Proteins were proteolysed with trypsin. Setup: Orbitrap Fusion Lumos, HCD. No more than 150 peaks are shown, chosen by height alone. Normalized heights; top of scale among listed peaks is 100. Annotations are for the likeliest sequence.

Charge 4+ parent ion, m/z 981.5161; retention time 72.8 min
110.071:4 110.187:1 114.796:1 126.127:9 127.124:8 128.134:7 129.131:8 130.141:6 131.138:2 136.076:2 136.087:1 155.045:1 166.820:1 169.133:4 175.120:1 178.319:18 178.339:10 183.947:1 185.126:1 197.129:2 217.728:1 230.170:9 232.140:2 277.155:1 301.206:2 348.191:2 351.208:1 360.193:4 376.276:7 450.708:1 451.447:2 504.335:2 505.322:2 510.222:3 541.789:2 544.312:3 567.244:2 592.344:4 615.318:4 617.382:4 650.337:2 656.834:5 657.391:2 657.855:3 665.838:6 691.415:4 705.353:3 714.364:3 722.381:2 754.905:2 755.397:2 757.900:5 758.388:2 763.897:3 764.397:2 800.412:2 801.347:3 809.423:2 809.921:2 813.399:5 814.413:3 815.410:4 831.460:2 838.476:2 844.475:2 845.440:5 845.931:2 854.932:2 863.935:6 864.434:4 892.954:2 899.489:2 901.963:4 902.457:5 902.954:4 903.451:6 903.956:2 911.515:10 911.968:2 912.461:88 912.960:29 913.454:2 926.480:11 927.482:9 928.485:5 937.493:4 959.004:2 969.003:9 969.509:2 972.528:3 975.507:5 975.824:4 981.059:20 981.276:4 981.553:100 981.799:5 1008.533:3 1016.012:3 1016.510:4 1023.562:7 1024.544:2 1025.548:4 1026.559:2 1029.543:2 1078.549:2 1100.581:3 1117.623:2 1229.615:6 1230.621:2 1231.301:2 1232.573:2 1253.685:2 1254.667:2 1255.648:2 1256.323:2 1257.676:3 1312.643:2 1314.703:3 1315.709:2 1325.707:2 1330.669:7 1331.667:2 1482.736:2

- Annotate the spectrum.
  376.276 (y_1+), 505.322 (y_2+), 592.344 (y_3+), 691.415 (y_4+), 838.476 (y_5+), 1023.562 (y_7+), 1257.676 (y_9+), 1314.703 (y_10+), 657.855 (y_10++), 722.381 (y_11++), 757.900 (y_12++), 815.410 (y_13++), 863.935 (y_14++), 912.461 (y_15++), 969.003 (y_16++), 1025.548 (y_17++), 1117.623 (y_19++), 617.382 (b_4+), 972.528 (b_7+), 1029.543 (b_8+), 1100.581 (b_9+), 1229.615 (b_10+), 615.318 (b_10++), 1330.669 (b_11+), 665.838 (b_11++), 714.364 (b_12++), 763.897 (b_13++), 845.440 (b_14++), 901.963 (b_15++), 937.493 (b_16++), 854.932 (y_14-H2O++), 903.451 (y_15-H2O++), 541.789 (b_9-H2O++), 1312.643 (b_11-H2O+), 656.834 (b_11-H2O++), 705.353 (b_12-H2O++), 754.905 (b_13-H2O++), 755.397 (b_13-NH3++), 892.954 (b_15-H2O++), 169.133 (int. PV-CO), 197.129 (int. PV), 277.155 (int. YL), 348.191 (int. YLA), 360.193 (int. PVY), 510.222 (int. PPDAE), 544.312 (int. PVYLA), 567.244 (int. PPDAEG), 110.071 (immonium H), 136.076 (immonium Y), 230.170 (cleaved tag), 126.127 (reporter), 127.124 (reporter), 128.134 (reporter), 129.131 (reporter), 130.141 (reporter), 131.138 (reporter), 764.397 (b_13++ 13C), 864.434 (y_14++ 13C), 902.457 (b_15++ 13C), 902.954 (b_15++ 13C2), 903.956 (y_15-H2O++ 13C), 912.960 (y_15++ 13C), 913.454 (y_15++ 13C2), 969.509 (y_16++ 13C), 1230.621 (b_10+ 13C), 1315.709 (y_10+ 13C), 1331.667 (b_11+ 13C)

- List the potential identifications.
  ATK[TMT6plex]SPEEGAETPVYLALLPPDAEGPHGQFVSEK[TMT6plex]
Assignment confidence: near certain

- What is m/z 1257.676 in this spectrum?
  m/z 1257.676, ion y_9+, the last 9 residues (PHGQFVSEK), charge 1+.